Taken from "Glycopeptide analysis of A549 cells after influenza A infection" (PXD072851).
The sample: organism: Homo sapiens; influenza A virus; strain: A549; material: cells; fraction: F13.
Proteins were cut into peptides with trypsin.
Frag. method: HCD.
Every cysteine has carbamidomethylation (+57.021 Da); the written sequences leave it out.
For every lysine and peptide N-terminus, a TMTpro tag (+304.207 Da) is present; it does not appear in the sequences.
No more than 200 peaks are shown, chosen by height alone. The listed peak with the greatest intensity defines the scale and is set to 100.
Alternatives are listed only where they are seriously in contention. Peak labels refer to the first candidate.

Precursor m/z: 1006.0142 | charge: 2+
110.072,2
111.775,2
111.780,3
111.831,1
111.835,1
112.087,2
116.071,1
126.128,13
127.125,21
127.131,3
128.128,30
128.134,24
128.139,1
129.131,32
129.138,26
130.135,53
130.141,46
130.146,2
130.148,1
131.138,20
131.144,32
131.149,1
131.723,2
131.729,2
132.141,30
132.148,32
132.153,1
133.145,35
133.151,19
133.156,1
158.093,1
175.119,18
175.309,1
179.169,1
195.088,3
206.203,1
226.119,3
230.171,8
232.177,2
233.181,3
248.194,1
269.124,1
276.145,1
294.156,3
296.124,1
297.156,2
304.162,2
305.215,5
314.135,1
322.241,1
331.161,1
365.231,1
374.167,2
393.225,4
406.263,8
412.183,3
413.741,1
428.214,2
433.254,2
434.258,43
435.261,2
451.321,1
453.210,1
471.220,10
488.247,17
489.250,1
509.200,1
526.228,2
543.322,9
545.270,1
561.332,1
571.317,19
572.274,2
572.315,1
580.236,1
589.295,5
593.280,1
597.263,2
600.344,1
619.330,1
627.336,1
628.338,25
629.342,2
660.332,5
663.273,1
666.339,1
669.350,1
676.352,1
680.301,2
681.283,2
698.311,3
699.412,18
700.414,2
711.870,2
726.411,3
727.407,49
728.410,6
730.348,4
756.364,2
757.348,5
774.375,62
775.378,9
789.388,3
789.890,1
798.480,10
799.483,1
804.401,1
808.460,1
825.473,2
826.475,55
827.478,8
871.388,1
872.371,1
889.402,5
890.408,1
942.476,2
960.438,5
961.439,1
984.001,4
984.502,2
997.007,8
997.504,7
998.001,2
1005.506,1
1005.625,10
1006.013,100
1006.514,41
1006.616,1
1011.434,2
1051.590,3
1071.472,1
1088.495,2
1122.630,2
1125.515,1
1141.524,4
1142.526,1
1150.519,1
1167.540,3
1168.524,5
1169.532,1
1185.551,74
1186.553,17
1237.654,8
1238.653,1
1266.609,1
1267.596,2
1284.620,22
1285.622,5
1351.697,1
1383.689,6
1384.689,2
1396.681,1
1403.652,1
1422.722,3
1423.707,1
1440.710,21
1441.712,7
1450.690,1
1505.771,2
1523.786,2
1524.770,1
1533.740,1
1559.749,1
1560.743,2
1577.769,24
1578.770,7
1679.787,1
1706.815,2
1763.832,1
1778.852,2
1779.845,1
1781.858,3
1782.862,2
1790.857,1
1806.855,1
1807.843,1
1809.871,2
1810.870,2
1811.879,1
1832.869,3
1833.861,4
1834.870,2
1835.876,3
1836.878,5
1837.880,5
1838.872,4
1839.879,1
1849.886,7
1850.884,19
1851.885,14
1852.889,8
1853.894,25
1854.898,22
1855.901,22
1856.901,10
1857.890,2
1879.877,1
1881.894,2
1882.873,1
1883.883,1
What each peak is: y1 +R at 175.119; y2 +E at 304.162; y4 +PS at 488.247; y5 +T at 589.295; y6 +A at 660.332; y7 +N at 774.375; y8 +D at 889.402; y9 +A at 960.438; y10 +Q at 1088.495; y11 +P at 1185.551; y11^2 at 593.280; y12 +V at 1284.620; y13 +V at 1383.689; y14 +G at 1440.710; y15 +H at 1577.769; y15^2 at 789.388; b1 +E at 434.258; b2 +H at 571.317; b3 +G at 628.338; b4 +V at 727.407; b5 +V at 826.475; b7 +PQ at 1051.590; b8 +A at 1122.630; b9 +D at 1237.654; b9^2 at 619.330; b10 +N at 1351.697; b10^2 at 676.352; b11 +A at 1422.722; b11^2 at 711.870; b12 +T at 1523.786; y1-NH3 at 158.093; y3-NH3 at 374.167; y4-NH3 at 471.220; y5-NH3 at 572.274; y7-H2O at 756.364; y7-NH3 at 757.348; y8-H2O at 871.388; y8-NH3 at 872.371; y10-NH3 at 1071.472; y11-H2O at 1167.540; y11-NH3 at 1168.524; y12-H2O at 1266.609; y12-NH3 at 1267.596; y15-H2O at 1559.749; y15-NH3 at 1560.743; b5-H2O at 808.460; b12-H2O at 1505.771; a1 at 406.263; a2 at 543.322; a3 at 600.344; a4 at 699.412; a5 at 798.480; parent-H2O^2 at 997.007; parent^2 at 1006.013; HG internal at 195.088; PQ internal at 226.119; HGV internal at 294.156; PSE-H2O internal at 296.124; PQA internal at 297.156; PSE internal at 314.135; HGVV internal at 393.225; PQAD internal at 412.183; PQADN internal at 526.228; PQADNA internal at 597.263; imm. H at 110.072; imm. R-NH3 at 112.087; tag ion at 305.215; reporter at 126.128; reporter at 127.125; reporter at 127.131; reporter at 128.128; reporter at 128.134; reporter at 128.139; reporter at 129.131; reporter at 129.138; reporter at 130.135; reporter at 130.141; reporter at 130.146; reporter at 130.148; reporter at 131.138; reporter at 131.144; reporter at 131.149; reporter at 132.141; reporter at 132.148; reporter at 132.153; reporter at 133.145; reporter at 133.151; reporter at 133.156; b1 M+1 at 435.261; y4 M+1 at 489.250; b2 M+1 at 572.315; b3 M+1 at 629.342; a4 M+1 at 700.414; b4 M+1 at 728.410; y7 M+1 at 775.378; y15^2 M+1 at 789.890; a5 M+1 at 799.483; b5 M+1 at 827.478; y8 M+1 at 890.408; y9 M+1 at 961.439; parent-H2O^2 M+1 at 997.504; parent-H2O^2 M+2 at 998.001; parent^2 M+1 at 1006.514; y11-NH3 M+1 at 1169.532; y11 M+1 at 1186.553; b9 M+1 at 1238.653; y12 M+1 at 1285.622; y13 M+1 at 1384.689; y14 M+1 at 1441.712; y15 M+1 at 1578.770
Proposed peptide: EHGVVPQADNATPSER (prob. 99%)
Modified residues: only the fixed ones; Precursor mass error: +2.3 ppm; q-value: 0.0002; Protein match: DnaJ homolog subfamily C member 2 (DNAJC2, Q99543); Position in protein: 528-543; Taxon: Homo sapiens; Neutral mass: 2010.014 Da; Residues whose order the peaks leave open: P13-S14